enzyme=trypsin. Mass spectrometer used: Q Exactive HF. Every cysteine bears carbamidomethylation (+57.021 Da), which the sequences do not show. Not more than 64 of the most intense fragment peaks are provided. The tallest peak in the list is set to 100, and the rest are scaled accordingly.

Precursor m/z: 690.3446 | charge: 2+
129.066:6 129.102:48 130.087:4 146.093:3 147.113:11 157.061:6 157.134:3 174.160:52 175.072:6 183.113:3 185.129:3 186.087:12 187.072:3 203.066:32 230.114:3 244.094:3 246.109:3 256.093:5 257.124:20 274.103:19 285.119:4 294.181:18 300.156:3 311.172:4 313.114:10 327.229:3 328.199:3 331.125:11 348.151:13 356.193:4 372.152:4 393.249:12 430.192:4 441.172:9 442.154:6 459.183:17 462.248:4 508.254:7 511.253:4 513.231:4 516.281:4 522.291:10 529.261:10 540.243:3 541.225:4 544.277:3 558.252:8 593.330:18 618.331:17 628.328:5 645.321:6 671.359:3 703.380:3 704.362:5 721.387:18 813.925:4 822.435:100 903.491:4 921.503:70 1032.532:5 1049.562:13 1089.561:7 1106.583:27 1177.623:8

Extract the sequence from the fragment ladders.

The neutral mass calculated from the precursor m/z 690.3446 and charge 2+ is 1378.675 Da.

y ladder (C-terminus first), start = water + proton (19.018):
y1 147.113: +128.095 = K
y2 294.181: +147.068 = F
y3 393.249: +99.068 = V
y4 522.291: +129.042 = E
y5 593.330: +71.039 = A
y6 721.387: +128.057 = Q
y7 822.435: +101.048 = T
y8 921.503: +99.068 = V
y9 1049.562: +128.059 = Q
y10 1106.583: +57.021 = G
y11 1177.623: +71.040 = A
Delta (MH+ - last y): 202.06 = possibly A + M, or D + S

Starting from a proton (1.007), the b series reads from the N-terminus:
b2 203.066: +202.059 = possibly A + M, or D + S
b3 274.103: +71.037 = A
b4 331.125: +57.022 = G
b5 459.183: +128.058 = Q
b6 558.252: +99.069 = V

So far the sequence reads [202.059 Da]AGQVTQAEVFK, with masses in place of the unread parts.

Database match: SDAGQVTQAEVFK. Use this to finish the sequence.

Gap 202.059 -> SD (202.059)
The whole peptide comes to 1378.673 Da, against 1378.675 measured.

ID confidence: 99%
Matched peaks:
- y(7), 822.435
- y(8), 921.503
- y(1)-H2O, 129.102
- b(2), 203.066
- y(10), 1106.583
- internal AGQ, 257.124
- b(3), 274.103
- y(2), 294.181
- y(6), 721.387
- y(5), 593.330
- b(5), 459.183
- y(9), 1049.562
- internal GQ, 186.087
- y(3), 393.249
- b(4), 331.125
- y(1), 147.113
- y(4), 522.291
- b(4)-H2O, 313.114
- b(5)-H2O, 441.172
- b(6), 558.252
- y(11), 1177.623
- y(10)-NH3, 1089.561
- b(5)-NH3, 442.154
- a(2), 175.072
- internal AG, 129.066
- y(9)-NH3, 1032.532
- y(6)-NH3, 704.362
- b(3)-H2O, 256.093
- internal TQAE, 430.192
- b(6)-NH3, 541.225
- y(9)-H2O++, 516.281
- internal AGQV, 356.193
- y(1)-NH3, 130.087
- internal DAGQ, 372.152
- y(8)-H2O, 903.491
- internal TQ, 230.114
- b(6)-H2O, 540.243
- a(3), 246.109
- y(6)-H2O, 703.380
- internal DAG, 244.094
- internal AEV, 300.156
- internal DA, 187.072